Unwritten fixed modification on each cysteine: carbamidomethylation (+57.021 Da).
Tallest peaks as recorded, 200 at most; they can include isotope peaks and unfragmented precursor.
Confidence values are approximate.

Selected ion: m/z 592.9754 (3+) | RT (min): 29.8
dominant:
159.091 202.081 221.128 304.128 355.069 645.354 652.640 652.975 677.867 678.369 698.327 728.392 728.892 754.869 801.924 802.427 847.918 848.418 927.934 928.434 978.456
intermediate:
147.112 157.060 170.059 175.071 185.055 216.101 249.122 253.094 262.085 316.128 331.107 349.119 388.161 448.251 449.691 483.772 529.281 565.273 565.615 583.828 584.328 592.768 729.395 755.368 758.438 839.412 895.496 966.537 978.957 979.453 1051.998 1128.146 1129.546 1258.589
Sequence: SSFTSTTVAHLPSGASVK
P(correct): 99%
Mass error: -0.6 ppm | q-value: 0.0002 | Source protein: Propane 2-monooxygenase operon transcriptional activator MimR (mimR, A0QTU7) | Protein positions: 264-281 | Organism: Mycolicibacterium smegmatis
Peak identities: y1+ 147.112 | y7+ 645.354 | y8+ 758.438 | y9+ 895.496 | y9++ 448.251 | y10+ 966.537 | y10++ 483.772 | y12++ 583.828 | y14++ 677.867 | y15++ 728.392 | y16++ 801.924 | b2+ 175.071 | b2-H2O+ 157.060 | b3-H2O+ 304.128 | y12++ isotope 584.328 | y14++ isotope 678.369 | y15++ isotope 728.892 | y15++ 2nd isotope 729.395 | y16++ isotope 802.427

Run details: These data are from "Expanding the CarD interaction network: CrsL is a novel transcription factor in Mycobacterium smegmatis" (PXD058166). Species of origin: Mycolicibacterium smegmatis. Experimental condition: material: cells; genotype: wild type (untagged); time: stationary phase (24 h); medium: Middlebrook 7H9 with 0.2% glycerol and 0.05% Tween 80; extract: anti-FLAG immunoprecipitation eluate. Protease: trypsin. Instrument: Orbitrap Fusion Lumos, HCD.